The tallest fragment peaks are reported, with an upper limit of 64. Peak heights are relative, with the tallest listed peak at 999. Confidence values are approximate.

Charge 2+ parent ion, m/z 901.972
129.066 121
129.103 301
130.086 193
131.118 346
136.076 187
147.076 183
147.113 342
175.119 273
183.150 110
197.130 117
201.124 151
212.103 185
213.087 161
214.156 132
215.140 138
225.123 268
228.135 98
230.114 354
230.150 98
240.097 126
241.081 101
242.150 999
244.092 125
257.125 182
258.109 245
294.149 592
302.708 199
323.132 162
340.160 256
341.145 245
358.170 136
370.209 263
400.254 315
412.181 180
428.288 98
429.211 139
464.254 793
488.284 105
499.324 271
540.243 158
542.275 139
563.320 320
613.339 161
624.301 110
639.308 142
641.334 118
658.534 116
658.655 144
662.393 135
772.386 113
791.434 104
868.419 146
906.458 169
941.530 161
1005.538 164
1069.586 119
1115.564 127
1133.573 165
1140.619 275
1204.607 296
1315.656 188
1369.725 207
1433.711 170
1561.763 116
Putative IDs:
1) LQQTQAQVDEVVGIM[+15.9949]K 99%
PTMs: oxidation on M15
Formula: C76H131N21O27S
Matched intensity: 65%
Residues the ladder does not order: L1-Q2, T4-Q5, G13-I14
Ions assigned: y(1)-H2O 129.103 | y(1)-NH3 130.086 | y(1) 147.113 | QT-H2O internal 212.103 | a(2) 214.156 | b(2)-NH3 225.123 | QV internal 228.135 | QT internal 230.114 | y(2)-CH4SO 230.150 | b(2) 242.150 | QQ internal 257.125 | y(2) 294.149 | QQT-H2O internal 340.160 | QQT internal 358.170 | b(3) 370.209 | y(4)-CH4SO 400.254 | QTQA internal 429.211 | y(4) 464.254 | y(5)-CH4SO 499.324 | y(5) 563.320 | y(6) 662.393 | y(14)-H2O++ 772.386 | y(7) 791.434 | y(8) 906.458 | y(9)-CH4SO 941.530 | y(9) 1005.538 | y(10)-CH4SO 1069.586 | y(10)-H2O 1115.564 | y(10) 1133.573 | y(11)-CH4SO 1140.619 | y(11) 1204.607 | y(12)-NH3 1315.656 | y(13)-CH4SO 1369.725 | y(13) 1433.711

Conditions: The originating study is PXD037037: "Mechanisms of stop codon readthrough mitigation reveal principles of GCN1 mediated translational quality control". The study covers Caenorhabditis elegans and Homo sapiens. Proteolysis was carried out with trypsin. These are HCD spectra acquired on Q Exactive HF.